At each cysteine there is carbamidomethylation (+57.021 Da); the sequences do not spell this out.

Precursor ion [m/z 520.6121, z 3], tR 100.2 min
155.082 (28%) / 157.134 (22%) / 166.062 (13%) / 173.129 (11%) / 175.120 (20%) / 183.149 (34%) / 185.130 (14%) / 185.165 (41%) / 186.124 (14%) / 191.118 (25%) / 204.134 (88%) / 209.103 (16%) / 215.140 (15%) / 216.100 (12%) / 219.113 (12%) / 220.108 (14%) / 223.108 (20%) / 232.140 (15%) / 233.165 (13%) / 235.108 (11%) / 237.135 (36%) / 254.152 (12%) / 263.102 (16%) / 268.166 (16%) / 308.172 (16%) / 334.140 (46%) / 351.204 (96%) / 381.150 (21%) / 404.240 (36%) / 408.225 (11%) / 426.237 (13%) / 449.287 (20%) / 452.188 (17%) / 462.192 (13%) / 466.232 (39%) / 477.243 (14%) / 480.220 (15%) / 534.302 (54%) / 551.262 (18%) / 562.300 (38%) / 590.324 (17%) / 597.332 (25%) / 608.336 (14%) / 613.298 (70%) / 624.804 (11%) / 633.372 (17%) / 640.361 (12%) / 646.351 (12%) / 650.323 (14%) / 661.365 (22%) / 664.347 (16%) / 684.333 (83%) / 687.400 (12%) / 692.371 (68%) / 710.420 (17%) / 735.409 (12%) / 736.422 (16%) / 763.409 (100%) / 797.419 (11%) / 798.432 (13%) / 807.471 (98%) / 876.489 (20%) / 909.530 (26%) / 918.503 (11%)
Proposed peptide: LVVHAGDALAFDFGK
Conf.: 0.99
Formula: C73H110N18O20 | Calculated mass: 1558.8144 Da | Mass error: +0.1 ppm | Intensity explained: 44% | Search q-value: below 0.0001 | Source protein: Ribosomal RNA small subunit methyltransferase A (rsmA, Q1LRA1) | Protein positions: 83-97
Assigned peaks: a2 (185.17); y2-H2O (186.12); y2 (204.13); internal-VHA (308.17); internal-AFD (334.14); y3 (351.20); internal-HAGD (381.15); b4 (449.29); y4 (466.23); y5 (613.30); y12 2+ (624.80); y6 (684.33); b7 (692.37); b8 (763.41); y7 (797.42); b9 (876.49)

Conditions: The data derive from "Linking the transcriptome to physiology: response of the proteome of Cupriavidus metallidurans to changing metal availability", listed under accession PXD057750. Source organism: Cupriavidus metallidurans CH34. Experimental condition: medium: Tris-buffered mineral salt medium with sodium gluconate. The sample was digested using trypsin. Spectra were acquired by HCD fragmentation; the instrument was Orbitrap Exploris 480.